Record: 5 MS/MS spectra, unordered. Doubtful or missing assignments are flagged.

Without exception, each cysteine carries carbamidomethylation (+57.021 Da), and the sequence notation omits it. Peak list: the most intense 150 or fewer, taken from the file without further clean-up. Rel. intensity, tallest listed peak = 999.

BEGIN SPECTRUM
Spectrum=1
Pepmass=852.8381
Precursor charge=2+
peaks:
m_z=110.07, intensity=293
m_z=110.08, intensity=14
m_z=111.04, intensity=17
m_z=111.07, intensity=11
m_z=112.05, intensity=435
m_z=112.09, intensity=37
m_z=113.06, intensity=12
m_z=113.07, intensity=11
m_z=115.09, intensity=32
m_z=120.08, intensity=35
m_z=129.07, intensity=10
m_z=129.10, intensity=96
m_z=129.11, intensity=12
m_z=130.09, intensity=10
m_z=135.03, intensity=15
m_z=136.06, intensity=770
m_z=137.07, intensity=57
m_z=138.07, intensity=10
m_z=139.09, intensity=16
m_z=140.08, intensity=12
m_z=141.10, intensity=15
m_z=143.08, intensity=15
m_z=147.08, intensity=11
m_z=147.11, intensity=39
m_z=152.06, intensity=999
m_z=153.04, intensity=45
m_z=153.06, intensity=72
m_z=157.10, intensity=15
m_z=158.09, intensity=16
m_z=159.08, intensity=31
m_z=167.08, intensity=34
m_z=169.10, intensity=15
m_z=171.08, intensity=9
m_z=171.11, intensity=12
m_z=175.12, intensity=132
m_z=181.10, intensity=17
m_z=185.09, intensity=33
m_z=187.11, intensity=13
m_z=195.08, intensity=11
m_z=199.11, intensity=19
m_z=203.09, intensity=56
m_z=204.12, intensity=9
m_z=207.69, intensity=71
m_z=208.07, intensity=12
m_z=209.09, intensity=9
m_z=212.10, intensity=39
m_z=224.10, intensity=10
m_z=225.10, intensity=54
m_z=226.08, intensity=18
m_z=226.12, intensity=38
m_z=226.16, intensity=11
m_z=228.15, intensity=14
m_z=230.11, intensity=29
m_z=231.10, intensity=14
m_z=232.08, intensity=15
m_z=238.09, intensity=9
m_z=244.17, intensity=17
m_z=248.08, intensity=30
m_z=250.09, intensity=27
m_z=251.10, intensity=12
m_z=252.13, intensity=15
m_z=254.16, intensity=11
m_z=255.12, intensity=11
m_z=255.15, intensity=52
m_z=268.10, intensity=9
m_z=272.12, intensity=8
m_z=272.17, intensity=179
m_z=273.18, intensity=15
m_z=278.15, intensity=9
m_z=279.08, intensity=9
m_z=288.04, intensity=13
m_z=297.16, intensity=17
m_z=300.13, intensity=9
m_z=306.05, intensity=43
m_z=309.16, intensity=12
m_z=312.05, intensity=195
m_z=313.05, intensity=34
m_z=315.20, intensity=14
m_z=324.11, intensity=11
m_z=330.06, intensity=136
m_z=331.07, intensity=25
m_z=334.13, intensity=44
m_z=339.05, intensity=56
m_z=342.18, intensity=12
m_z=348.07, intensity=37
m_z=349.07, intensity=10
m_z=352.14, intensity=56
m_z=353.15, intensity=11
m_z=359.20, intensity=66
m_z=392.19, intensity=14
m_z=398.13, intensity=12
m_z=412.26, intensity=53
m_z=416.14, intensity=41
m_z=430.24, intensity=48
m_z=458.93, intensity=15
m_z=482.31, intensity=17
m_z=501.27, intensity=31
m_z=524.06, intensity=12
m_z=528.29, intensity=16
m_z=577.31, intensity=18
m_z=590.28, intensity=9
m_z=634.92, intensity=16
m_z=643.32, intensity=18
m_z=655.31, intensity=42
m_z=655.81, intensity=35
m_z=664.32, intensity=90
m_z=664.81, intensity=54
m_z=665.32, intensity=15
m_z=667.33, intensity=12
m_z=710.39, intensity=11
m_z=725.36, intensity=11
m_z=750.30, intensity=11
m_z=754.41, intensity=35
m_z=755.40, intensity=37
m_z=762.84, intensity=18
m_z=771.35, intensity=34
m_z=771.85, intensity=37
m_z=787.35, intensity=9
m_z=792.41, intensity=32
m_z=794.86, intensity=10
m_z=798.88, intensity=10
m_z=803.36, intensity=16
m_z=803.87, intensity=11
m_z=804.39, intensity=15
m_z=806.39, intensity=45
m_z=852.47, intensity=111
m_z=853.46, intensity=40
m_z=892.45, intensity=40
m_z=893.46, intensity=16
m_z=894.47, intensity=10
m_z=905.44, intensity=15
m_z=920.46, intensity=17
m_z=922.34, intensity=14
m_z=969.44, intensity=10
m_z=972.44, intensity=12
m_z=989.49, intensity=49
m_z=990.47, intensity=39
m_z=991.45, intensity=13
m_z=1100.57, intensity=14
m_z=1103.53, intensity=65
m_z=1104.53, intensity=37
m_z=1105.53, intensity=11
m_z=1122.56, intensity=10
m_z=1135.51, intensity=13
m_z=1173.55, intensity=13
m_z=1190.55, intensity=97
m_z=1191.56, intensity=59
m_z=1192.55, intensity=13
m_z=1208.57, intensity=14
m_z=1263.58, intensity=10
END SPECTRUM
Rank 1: M[+15.9949]MHSNS[+79.9663]QQSFASPR isolated at M+1, probability 0.85 or M[+15.9949]MHS[+79.9663]NSQQSFASPR isolated at M+1, probability 0.10
The site of the modification is ambiguous.
Calculated monoisotopic mass: 1702.6593 Da | Share of listed intensity explained: 22% | From protein: LsmAD domain-containing protein (NCU05400, Q1K8R9) | Species: Neurospora crassa | Order taken from the database: M1-M2, S4-S6, Q8-S9
Explained peaks under the best match: 110.07: immonium H; 272.17: y2; 175.12: y1; 1190.55: y11-H3PO4; 359.20: y3; 1103.53: y10-H3PO4; 1191.56: y11-H3PO4 iso1; 352.14: b3-CH4SO; 255.15: y2-NH3; 989.49: y9-H3PO4; 430.24: y4; 416.14: b3; 1104.53: y10-H3PO4 iso1; 112.09: immonium R-NH3; 120.08: immonium F; 792.41: y7; 577.31: y5; 920.46: y8; 158.09: y1-NH3; 803.36: p-H3PO4 2+; 273.18: y2 iso1; 129.11: immonium R; 342.18: y3-NH3; 398.13: b3-H2O; 353.15: b3-CH4SO iso1; 111.07: immonium H iso1; 1105.53: y10-H3PO4 iso2; 254.16: y2-H2O; 279.08: b2

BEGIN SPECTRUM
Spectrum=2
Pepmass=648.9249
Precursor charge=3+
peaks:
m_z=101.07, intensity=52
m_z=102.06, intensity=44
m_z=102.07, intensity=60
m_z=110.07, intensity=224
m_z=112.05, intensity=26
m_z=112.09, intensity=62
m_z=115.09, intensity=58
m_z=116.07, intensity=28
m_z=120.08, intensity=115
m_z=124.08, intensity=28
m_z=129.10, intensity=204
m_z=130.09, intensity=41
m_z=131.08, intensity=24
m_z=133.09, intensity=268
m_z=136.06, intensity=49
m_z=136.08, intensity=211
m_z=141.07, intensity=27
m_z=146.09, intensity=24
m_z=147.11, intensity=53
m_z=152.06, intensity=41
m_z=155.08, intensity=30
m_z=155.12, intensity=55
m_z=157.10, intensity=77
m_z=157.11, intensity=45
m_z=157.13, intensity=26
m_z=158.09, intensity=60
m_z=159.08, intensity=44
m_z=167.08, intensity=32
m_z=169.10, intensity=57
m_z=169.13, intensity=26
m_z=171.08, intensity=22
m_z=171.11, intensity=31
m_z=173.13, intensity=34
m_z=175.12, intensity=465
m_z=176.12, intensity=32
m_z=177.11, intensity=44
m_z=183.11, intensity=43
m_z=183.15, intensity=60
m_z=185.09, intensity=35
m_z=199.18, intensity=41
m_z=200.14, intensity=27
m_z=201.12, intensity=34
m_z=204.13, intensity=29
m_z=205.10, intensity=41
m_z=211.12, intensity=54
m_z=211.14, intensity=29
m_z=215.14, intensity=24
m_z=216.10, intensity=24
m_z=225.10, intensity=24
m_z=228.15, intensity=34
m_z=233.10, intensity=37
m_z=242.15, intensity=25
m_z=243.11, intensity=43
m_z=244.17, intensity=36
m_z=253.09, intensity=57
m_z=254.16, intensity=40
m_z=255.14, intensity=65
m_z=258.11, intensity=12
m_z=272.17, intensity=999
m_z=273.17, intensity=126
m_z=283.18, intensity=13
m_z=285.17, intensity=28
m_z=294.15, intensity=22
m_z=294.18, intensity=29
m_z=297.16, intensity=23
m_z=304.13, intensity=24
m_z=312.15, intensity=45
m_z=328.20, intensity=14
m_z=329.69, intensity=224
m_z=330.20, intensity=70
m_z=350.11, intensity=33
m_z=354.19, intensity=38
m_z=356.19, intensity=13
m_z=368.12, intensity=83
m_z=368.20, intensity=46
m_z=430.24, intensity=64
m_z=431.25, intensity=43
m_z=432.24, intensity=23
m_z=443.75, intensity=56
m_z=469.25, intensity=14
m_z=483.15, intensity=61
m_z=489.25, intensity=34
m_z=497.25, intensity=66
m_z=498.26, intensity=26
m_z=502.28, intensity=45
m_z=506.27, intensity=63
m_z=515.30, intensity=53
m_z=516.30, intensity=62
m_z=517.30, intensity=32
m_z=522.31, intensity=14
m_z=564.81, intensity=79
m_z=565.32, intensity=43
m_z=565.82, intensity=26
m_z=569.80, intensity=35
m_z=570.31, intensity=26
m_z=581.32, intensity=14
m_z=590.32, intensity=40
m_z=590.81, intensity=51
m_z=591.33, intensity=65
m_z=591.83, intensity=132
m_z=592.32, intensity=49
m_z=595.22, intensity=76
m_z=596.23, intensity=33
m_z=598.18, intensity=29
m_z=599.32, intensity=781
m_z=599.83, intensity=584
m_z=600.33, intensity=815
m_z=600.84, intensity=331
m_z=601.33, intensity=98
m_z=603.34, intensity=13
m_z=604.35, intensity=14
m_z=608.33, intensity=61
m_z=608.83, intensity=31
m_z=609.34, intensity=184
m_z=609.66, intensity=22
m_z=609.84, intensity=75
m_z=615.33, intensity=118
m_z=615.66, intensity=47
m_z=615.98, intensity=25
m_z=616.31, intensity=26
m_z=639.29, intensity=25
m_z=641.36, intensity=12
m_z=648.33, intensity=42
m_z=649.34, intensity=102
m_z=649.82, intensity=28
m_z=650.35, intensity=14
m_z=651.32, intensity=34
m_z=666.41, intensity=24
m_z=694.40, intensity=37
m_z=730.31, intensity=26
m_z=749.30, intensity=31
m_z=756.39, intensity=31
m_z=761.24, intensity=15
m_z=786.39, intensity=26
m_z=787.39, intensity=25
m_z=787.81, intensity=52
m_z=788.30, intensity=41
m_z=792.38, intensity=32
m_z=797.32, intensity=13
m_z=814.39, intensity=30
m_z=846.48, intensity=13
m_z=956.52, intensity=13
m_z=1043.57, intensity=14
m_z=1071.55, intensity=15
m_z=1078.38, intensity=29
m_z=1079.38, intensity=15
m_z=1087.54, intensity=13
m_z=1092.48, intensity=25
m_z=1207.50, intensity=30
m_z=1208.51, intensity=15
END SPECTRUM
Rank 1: ARS[+79.9663]AEPGYYDDHDDPR isolated at M+1, probability 0.98
Calculated monoisotopic mass: 1942.7483 Da | Share of listed intensity explained: 29% | From protein: DUF3824 domain-containing protein (NCU02718, V5IPA8) | Species: Neurospora crassa | Order taken from the database: A1-R2, S3-E5, P6-G7, Y8-D11, H12-D14
Explained peaks: 272.17: y2; 175.12: y1; 110.07: immonium H; 136.08: immonium Y; 273.17: y2 iso1; 368.12: int(DDH); 595.22: b5; 497.25: b5-H3PO4; 255.14: y2-NH3; 112.09: immonium R-NH3; 483.15: int(DDHD); 158.09: y1-NH3; 211.12: b2-NH3; 787.81: b14-H3PO4 2+; 368.20: b4-H3PO4; 157.11: y1-H2O; 102.06: immonium E; 788.30: b14-H3PO4 2+ iso1; 254.16: y2-H2O; 651.32: b7-H3PO4; 228.15: b2; 596.23: int(PGYYD); 176.12: y1 iso1; 749.30: b7; 814.39: b8-H3PO4; 1207.50: b11-H3PO4; 1092.48: b10-H3PO4; 639.29: y5; 1208.51: b11-H3PO4 iso1

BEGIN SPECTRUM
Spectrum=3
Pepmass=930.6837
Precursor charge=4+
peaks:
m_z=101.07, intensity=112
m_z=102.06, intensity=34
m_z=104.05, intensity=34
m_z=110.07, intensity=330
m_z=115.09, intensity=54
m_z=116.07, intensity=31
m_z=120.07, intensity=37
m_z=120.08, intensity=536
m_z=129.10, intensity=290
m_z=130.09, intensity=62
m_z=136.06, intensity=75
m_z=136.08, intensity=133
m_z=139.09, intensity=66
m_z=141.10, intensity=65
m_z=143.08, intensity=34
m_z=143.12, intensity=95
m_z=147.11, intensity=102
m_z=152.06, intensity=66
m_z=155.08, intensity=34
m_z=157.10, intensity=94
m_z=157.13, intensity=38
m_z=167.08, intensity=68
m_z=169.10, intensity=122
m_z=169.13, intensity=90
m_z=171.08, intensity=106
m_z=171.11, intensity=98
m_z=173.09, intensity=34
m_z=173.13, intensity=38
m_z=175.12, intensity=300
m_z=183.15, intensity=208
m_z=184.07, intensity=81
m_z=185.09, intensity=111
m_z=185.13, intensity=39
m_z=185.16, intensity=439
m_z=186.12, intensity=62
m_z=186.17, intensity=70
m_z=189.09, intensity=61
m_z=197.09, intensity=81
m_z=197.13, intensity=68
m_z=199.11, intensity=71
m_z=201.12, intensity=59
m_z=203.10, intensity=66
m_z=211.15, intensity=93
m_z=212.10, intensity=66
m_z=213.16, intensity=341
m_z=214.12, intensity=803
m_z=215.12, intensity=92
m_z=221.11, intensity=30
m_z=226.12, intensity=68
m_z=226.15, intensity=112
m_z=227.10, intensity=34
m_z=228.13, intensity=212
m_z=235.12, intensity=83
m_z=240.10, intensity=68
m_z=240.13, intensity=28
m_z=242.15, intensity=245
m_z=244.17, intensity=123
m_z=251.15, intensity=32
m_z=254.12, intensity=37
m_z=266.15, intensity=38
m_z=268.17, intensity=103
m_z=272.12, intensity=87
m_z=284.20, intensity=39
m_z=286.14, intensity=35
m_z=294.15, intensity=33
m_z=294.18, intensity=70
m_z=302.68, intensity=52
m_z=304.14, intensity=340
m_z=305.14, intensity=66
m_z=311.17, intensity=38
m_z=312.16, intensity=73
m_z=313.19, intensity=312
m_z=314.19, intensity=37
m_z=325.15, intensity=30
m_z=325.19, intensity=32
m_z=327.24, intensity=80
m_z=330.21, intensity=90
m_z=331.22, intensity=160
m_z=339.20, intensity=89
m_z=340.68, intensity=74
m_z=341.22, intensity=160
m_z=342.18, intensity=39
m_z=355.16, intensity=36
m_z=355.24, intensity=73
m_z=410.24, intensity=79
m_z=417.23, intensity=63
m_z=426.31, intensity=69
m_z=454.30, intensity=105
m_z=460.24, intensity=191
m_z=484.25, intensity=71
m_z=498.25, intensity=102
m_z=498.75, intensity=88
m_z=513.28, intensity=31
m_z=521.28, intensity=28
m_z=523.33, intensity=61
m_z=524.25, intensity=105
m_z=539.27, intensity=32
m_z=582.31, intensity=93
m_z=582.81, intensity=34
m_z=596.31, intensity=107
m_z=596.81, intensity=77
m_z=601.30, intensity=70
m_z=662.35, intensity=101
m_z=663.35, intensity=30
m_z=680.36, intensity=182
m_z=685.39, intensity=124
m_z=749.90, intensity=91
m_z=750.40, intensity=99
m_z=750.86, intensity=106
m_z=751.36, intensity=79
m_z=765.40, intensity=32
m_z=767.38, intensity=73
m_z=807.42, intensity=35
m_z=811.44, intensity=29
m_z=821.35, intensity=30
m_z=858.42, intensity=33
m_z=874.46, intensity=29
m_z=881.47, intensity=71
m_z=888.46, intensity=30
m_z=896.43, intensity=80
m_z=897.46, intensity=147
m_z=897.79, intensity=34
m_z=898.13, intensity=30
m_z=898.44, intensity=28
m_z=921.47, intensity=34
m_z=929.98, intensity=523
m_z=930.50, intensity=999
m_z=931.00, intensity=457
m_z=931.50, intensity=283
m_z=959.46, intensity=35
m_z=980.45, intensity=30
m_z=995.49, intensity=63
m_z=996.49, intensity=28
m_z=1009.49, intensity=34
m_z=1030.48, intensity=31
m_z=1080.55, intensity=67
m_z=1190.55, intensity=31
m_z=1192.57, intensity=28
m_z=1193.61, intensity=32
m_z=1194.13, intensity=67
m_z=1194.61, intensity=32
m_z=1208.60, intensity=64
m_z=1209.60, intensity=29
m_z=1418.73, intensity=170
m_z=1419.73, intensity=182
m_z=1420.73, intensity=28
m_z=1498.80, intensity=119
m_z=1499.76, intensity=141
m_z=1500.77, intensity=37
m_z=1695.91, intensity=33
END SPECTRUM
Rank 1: VLAGILNPS[+79.9663]STSTSSTSTSGTSTPQLDHDDHPDRR isolated at M+2, probability 0.10 or VLAGILNPSS[+79.9663]TSTSSTSTSGTSTPQLDHDDHPDRR isolated at M+2, probability 0.10 or VLAGILNPSSTS[+79.9663]TSSTSTSGTSTPQLDHDDHPDRR isolated at M+2, probability 0.10 or VLAGILNPSSTSTS[+79.9663]STSTSGTSTPQLDHDDHPDRR isolated at M+2, probability 0.10
The site of the modification is ambiguous.
Explained peaks under the best match: 185.16: a2; 213.16: b2; 304.14: y7 3+; 110.07: immonium H; 175.12: y1; 242.15: int(LAG); 680.36: y5; 331.22: y2; 341.22: b4; 1498.80: b16-H3PO4; 101.07: immonium Q; 750.86: y12 2+; 454.30: b5; 524.25: y8 2+; 662.35: y5-H2O; 339.20: int(PQL); 751.36: y12 2+ iso1; 340.68: y5 2+; 355.24: int(LAGI); 186.17: a2 iso1; 426.31: a5; 284.20: b3; 286.14: int(STP); 325.19: int(LNP); 663.35: y5-H2O iso1

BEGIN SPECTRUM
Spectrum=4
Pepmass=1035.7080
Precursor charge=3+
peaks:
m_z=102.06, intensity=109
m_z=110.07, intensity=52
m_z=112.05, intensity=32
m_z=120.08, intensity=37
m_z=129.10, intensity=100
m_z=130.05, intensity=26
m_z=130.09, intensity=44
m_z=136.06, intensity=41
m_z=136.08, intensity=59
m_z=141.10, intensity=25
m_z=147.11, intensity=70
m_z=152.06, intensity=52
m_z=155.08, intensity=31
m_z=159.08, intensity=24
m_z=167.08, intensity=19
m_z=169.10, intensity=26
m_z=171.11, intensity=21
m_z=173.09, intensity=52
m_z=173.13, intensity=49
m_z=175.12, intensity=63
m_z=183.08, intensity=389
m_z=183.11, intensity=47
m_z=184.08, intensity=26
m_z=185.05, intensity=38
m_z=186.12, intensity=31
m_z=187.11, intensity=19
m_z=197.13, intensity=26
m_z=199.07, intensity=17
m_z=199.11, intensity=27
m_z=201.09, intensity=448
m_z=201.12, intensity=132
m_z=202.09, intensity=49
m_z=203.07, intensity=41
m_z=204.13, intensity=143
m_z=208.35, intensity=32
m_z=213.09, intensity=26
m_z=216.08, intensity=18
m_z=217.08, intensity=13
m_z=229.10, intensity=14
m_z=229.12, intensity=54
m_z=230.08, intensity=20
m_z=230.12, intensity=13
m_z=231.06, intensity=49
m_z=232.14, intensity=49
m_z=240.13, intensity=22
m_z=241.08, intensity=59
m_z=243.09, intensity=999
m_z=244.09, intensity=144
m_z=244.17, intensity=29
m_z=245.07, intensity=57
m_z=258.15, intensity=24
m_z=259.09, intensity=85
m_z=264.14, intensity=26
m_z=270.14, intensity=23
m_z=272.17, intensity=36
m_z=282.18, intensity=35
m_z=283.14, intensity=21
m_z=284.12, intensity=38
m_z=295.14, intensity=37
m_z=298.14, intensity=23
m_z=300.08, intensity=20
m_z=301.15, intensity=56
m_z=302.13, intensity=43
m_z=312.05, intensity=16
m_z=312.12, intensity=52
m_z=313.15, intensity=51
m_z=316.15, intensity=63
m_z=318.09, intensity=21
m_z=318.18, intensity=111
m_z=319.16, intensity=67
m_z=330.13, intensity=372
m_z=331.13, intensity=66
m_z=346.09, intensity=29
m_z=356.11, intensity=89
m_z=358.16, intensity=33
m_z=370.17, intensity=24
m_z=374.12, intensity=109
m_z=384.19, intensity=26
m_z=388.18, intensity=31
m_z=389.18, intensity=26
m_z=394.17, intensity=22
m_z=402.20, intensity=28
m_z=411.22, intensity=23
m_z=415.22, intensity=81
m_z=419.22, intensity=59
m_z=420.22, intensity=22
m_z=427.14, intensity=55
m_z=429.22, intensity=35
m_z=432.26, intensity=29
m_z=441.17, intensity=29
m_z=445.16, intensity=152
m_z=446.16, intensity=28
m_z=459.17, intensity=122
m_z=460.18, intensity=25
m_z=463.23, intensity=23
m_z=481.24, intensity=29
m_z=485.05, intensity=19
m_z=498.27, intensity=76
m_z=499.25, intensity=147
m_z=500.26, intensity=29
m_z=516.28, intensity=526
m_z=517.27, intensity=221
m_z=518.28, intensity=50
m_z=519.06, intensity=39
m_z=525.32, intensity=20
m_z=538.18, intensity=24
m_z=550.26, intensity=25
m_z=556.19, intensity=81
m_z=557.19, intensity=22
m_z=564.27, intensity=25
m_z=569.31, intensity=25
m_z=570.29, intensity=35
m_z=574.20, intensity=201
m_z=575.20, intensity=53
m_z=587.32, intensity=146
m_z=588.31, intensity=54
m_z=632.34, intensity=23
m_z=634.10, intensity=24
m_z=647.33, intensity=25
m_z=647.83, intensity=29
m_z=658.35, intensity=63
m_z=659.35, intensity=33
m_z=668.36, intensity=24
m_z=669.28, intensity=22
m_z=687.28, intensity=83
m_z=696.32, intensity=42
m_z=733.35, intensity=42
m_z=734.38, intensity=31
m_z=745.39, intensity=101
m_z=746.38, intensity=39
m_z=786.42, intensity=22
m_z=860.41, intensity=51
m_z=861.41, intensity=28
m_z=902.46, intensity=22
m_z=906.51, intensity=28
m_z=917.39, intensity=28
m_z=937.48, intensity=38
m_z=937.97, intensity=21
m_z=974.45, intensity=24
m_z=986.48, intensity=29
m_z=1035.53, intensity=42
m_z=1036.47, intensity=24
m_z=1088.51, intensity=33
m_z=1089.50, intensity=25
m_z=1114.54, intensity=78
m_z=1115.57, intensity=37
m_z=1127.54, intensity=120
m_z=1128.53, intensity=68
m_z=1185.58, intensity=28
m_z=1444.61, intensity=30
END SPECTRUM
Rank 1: none found

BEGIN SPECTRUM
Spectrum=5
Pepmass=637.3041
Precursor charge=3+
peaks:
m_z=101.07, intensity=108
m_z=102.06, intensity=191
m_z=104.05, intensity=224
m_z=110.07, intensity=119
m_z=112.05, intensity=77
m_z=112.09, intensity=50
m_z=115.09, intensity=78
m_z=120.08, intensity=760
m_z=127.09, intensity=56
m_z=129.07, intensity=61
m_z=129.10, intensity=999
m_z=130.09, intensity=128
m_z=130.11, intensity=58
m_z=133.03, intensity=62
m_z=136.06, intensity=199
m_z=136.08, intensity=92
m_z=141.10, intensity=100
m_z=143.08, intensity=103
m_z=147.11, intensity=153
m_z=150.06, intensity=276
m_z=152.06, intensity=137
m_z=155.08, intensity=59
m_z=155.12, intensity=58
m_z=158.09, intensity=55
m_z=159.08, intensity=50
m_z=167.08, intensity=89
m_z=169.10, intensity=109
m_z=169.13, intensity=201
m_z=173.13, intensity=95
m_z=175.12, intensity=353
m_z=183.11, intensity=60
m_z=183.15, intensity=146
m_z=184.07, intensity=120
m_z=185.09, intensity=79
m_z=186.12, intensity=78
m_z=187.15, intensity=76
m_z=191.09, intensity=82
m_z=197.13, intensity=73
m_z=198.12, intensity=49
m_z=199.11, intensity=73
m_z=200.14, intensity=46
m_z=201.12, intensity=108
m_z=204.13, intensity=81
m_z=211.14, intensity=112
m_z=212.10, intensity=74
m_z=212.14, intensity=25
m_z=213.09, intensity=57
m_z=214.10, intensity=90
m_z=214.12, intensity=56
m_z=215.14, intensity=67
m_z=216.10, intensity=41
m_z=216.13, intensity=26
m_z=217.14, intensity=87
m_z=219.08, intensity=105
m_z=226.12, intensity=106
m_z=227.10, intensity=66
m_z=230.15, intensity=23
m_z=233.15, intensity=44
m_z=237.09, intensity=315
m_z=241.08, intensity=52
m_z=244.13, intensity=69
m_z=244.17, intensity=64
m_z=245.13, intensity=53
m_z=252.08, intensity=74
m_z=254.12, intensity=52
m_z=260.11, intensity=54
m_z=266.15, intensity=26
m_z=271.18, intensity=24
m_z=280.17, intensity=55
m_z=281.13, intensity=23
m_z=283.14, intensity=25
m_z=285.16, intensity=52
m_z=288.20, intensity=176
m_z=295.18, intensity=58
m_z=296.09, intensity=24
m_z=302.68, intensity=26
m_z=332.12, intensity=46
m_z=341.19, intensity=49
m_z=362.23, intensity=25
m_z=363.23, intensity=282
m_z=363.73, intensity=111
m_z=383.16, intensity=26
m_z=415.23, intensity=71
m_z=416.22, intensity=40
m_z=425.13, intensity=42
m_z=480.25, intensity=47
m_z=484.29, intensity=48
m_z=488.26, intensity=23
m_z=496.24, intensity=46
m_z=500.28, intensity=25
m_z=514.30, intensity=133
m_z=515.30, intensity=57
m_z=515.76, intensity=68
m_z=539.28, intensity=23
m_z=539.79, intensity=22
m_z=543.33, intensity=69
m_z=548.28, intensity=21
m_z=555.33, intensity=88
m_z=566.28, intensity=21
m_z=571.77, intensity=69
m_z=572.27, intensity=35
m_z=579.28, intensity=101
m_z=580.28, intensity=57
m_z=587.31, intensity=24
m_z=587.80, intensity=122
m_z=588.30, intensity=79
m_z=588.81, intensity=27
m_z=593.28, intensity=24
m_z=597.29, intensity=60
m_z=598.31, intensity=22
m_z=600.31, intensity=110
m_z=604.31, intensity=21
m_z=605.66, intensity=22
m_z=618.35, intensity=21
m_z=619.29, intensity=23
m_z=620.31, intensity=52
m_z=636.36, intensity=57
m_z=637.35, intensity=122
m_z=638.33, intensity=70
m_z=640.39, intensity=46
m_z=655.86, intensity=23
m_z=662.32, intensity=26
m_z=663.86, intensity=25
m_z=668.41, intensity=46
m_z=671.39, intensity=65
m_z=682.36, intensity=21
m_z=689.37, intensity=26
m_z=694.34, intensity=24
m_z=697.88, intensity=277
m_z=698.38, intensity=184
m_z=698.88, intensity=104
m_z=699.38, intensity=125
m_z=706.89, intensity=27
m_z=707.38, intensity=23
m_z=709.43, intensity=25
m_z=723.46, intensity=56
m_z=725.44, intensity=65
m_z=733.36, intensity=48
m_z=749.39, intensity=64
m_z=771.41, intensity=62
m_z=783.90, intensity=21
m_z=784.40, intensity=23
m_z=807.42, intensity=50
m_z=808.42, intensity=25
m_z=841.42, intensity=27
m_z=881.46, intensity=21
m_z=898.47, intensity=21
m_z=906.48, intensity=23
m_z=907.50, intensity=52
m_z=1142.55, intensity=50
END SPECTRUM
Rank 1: KAAAAAALPES[+79.9663]NDDKLDK isolated at M+2, probability 0.40 or KAAAAAALPES[+79.9663]N[+0.9840]DDKLDK isolated at M+1, probability 0.40 or KDS[+79.9663]GNITNSADPSRPLR isolated at M+2, probability 0.15
Explained peaks under the best match: 129.10: y1-H2O; 102.06: immonium E; 147.11: y1; 130.09: y1-NH3; 579.28: b12-H2O 2+; 555.33: b7; 571.77: y10-H3PO4 2+; 244.13: y2-H2O; 183.11: b2-NH3; 130.11: y1-H2O iso1; 127.09: b3-H2O 2+; 1142.55: y10-H3PO4; 198.12: b5-H2O 2+; 484.29: b6; 200.14: b2; 668.41: b8; 572.27: y10-H3PO4 2+ iso1; 841.42: y17-H3PO4 2+; 271.18: b3; 539.28: b12-H3PO4 2+; 539.79: b12-H3PO4 2+ iso1; 618.35: y5

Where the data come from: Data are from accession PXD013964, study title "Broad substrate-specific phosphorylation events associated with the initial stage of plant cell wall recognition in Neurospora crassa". The sample was taken from Neurospora crassa. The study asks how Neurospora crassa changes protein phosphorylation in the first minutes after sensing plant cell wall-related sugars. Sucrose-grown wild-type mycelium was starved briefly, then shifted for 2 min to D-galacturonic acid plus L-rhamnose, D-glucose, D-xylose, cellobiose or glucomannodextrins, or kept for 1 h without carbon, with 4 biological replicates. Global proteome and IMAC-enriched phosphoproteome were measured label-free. Digestion protease: trypsin. The instrument used was Q Exactive.